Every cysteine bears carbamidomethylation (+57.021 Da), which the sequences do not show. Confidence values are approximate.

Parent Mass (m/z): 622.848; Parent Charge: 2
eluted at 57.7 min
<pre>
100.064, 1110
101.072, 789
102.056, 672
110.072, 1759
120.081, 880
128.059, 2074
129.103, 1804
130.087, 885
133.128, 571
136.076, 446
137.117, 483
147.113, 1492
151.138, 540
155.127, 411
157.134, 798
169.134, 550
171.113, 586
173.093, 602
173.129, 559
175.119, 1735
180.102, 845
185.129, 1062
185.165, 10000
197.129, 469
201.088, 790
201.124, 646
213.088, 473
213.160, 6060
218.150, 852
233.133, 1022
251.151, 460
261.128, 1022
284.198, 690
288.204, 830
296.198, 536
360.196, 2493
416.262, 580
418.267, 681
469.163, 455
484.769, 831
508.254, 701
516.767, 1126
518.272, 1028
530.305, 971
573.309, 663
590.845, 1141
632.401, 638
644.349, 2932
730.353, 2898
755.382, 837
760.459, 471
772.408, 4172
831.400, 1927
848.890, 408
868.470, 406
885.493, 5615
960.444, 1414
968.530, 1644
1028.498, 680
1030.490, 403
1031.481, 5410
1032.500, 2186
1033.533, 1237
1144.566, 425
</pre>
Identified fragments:
175.119  y1 +R
288.204  y2 +L
416.262  y3 +Q
530.305  y4 +N
644.349  y5 +N
772.408  y6 +Q
885.493  y7 +L
516.767  y8++ +M[Oxidation]
573.309  y9++ +L
213.160  b2 +VL
360.196  b3 +M[Oxidation]
755.382  y6-NH3
868.470  y7-NH3
968.530  y8-CH4SO
484.769  y8-CH4SO++
508.254  y8-NH3++
296.198  b3-CH4SO
185.165  a2
590.845  parent-CH4SO++
233.133  internal LM[Oxidation]-CO
261.128  internal LM[Oxidation]
101.072  immonium Q
Top candidate: VLM[Oxidation]LQNNQLR - 0.99
Chemical formula: C52H93N17O16S; Calculated monoisotopic mass: 1243.6707 Da; Share of listed intensity explained: 52%; Bonds covered: 9 of 9; Species: Homo sapiens; Precursor neutral mass: 1243.681 Da; Residues the ladder does not order: none

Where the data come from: The sample under study is from Homo sapiens. Proteins were cut into peptides with trypsin. Precursors were fragmented using HCD.